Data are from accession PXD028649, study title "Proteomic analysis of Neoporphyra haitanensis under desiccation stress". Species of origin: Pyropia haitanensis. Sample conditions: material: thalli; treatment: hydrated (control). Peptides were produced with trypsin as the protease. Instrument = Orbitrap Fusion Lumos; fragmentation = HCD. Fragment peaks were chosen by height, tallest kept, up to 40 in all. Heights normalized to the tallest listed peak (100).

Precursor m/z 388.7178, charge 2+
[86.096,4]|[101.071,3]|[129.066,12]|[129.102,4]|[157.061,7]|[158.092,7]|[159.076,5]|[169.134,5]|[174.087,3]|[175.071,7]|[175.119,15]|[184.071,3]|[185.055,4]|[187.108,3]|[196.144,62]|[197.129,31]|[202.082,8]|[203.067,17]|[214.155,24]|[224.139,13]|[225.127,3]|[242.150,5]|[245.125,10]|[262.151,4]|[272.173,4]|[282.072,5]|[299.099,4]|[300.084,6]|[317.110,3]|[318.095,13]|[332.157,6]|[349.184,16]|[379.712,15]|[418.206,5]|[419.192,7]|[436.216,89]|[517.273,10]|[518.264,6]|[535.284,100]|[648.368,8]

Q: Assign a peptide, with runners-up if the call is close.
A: QIVSSSR [99%]

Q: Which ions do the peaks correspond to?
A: y5 (535.284), y4 (436.216), a2 (214.155), y3 (349.184), y1 (175.119), precursor-18^2 (379.712), b2-18 (224.139), y2-17 (245.125), y5-18 (517.273), y6 (648.368), y4-17 (419.192), int SS (175.071), int SS-18 (157.061), y1-17 (158.092), y3-17 (332.157), y4-18 (418.206), b2 (242.150), y2 (262.151), immonium L/I (86.096), a1 (101.071), b2-17 (225.127), int VS (187.108)